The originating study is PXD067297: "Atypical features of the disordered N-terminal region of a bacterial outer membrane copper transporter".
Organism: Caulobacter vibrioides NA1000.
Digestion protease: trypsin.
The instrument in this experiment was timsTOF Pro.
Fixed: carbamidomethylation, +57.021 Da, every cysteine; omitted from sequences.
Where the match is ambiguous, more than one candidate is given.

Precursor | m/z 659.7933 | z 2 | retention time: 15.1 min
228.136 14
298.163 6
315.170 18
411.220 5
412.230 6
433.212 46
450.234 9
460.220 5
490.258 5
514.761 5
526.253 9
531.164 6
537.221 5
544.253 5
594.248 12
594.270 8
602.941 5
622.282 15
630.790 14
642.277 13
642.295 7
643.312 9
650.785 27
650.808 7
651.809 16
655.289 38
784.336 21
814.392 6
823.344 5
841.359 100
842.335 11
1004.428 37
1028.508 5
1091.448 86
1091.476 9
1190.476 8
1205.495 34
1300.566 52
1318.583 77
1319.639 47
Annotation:
841.359  y7
1091.448  y9
1318.583  parent
655.289  y5
1004.428  y8
1205.495  y10
650.785  parent-H2O++
784.336  y6
315.170  b3
228.136  b2
594.248  y10-H2O++
526.253  y4
460.220  b4-H2O
411.220  y3
537.221  y9-H2O++
823.344  y7-H2O
What it could be:
1. INSYGEQ[+0.9840]DTYK (prob. 99%)
PTMs: deamidation on Q7 | Molecular formula: C57H83N13O23 | Precursor error: -0.3 ppm | Share of listed intensity explained: 61% | Backbone bonds with an ion: 8 of 10 | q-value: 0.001 | Protein match: TonB-dependent outer membrane receptor (CCNA_01155, A0A0H3C8S1) | Taxon: Caulobacter vibrioides | Observed mass: 1317.572 Da | Order not fixed by the main ion series: T9-K11